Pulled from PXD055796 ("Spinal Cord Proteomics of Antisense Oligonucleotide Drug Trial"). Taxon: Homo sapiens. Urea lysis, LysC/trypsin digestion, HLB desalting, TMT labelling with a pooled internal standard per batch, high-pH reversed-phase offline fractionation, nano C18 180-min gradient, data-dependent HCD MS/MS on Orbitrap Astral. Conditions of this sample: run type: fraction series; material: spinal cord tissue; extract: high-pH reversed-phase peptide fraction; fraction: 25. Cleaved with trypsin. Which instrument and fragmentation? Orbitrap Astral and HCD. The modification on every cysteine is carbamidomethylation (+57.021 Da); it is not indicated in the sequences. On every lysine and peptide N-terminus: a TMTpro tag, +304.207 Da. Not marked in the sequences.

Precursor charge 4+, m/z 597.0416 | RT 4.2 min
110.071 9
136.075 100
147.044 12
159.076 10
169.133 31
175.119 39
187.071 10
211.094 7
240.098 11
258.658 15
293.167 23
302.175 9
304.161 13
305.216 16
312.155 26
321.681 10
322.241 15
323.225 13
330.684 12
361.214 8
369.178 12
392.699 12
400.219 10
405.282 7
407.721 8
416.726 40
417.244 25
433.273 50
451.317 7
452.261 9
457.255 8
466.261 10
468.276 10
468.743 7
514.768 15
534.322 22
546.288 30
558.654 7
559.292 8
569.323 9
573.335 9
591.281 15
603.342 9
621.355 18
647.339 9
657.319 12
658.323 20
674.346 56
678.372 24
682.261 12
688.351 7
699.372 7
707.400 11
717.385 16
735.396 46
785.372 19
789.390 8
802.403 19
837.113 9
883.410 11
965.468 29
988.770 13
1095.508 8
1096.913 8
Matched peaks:
y(1) +R 175.119
y(2) +E 304.161
y(3) +L 417.244
y(4) +E 546.288
y(5) +Q 674.346
y(6) +Q 802.403
y(7) +Y 965.468
b(1) +Q 433.273
b(2) +T 534.322
b(3) +S 621.355
b(4) +G 678.372
b(5) +G 735.396
y(3)-NH3 400.219
y(5)-NH3 657.319
y(6)-NH3 785.372
y(6)-H2O++ 392.699
b(3)-H2O 603.342
b(5)-H2O 717.385
a(1) 405.282
a(5) 707.400
internal AS 159.076
internal DA 187.071
internal PVD 312.155
internal GPVD 369.178
imm. Y 136.075
intact tag 305.216
Proposed peptide: QTSGGPVDASSEYQQELER
Estimated confidence: almost certain
Runners-up: none
Mods: only the fixed ones | Elemental formula: C93[13C]7H158N26[15N]2O39 | Calculated mass: 2384.1417 Da | Explained intensity: 59% | Backbone bonds with an ion: 12 of 18 | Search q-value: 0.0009 | Protein match: ATP synthase peripheral stalk subunit F6, mitochondrial (ATP5PF, P18859) | Location: 55-73 | Organism: Homo sapiens | Order not shown by the fragments: P6-E12